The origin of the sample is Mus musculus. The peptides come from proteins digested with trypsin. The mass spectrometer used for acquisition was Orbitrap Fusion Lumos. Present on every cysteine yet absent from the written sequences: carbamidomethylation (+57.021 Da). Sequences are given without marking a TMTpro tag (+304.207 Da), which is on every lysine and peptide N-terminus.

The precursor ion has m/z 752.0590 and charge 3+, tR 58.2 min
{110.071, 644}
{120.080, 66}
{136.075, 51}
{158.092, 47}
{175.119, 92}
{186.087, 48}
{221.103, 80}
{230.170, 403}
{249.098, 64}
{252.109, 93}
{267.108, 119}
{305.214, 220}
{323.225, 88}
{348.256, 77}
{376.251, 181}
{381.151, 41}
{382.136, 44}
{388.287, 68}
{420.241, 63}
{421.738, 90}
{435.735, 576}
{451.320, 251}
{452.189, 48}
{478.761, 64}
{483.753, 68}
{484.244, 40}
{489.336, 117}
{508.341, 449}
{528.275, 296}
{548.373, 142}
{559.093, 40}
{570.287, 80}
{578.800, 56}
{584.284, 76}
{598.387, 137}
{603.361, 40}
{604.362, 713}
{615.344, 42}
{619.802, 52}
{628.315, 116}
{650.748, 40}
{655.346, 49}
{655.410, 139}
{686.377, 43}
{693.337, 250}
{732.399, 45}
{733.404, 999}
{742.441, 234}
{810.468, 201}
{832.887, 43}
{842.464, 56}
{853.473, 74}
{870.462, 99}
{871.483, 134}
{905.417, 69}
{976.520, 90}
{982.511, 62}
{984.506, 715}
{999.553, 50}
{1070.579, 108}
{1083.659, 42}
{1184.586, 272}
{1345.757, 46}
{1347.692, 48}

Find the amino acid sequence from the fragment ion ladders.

With m/z 752.0590 and charge 3+, the precursor has a neutral mass of 2253.155 Da.

y ions: C-terminus first, starting mass water plus a proton (19.018):
y1 451.320: +432.302 = K(+304.21)
y2 508.341: +57.021 = G
y3 655.410: +147.069 = F
y4 742.441: +87.031 = S
y5 871.483: +129.042 = E
y7 1070.579: +199.096 = tentatively A + Q, order unknown
Going from the last y ion to the whole peptide (MH+): 1183.58 = a stretch of undetermined residues

For the b series, read from the N-terminus and start from a proton (1.007):
b1 376.251: +375.244 = A with the terminal +304.21
b2 489.336: +113.085 = L/I
b3 604.362: +115.026 = D
b4 733.404: +129.042 = E
b5 870.462: +137.058 = H
b6 984.506: +114.044 = N
b8 1184.586: +200.080 = tentatively A + E, order unknown

These steps get as far as ALDEHN(200.080 Da)(199.096 Da)ESFGK, leaving the gaps open. L stands for leucine or isoleucine, which have the same mass.

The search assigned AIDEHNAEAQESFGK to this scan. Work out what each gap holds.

AE accounts for the 200.080 gap (calc. 200.080).
AQ accounts for the 199.096 gap (calc. 199.096).
The whole peptide comes to 2253.152 Da, against 2253.155 measured.

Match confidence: 99%
Peak labels:
mz,ion
451.32,y1
508.34,y2
655.41,y3
742.44,y4
871.48,y5
1070.58,y7
376.25,b1
489.34,b2
604.36,b3
733.40,b4
870.46,b5
435.74,b5^2
984.51,b6
528.28,b7^2
1184.59,b8
628.32,b9^2
853.47,y5-H2O
982.51,y6-NH3
483.75,b6-H2O^2
484.24,b6-NH3^2
584.28,b8-NH3^2
619.80,b9-NH3^2
348.26,a1
842.46,a5
158.09,int. NA-CO
186.09,int. NA
249.10,int. EH-H2O
252.11,int. HN
267.11,int. EH
381.15,int. EHN
382.14,int. DEH
452.19,int. EHNA
110.07,immonium H
120.08,immonium F
305.21,cleaved tag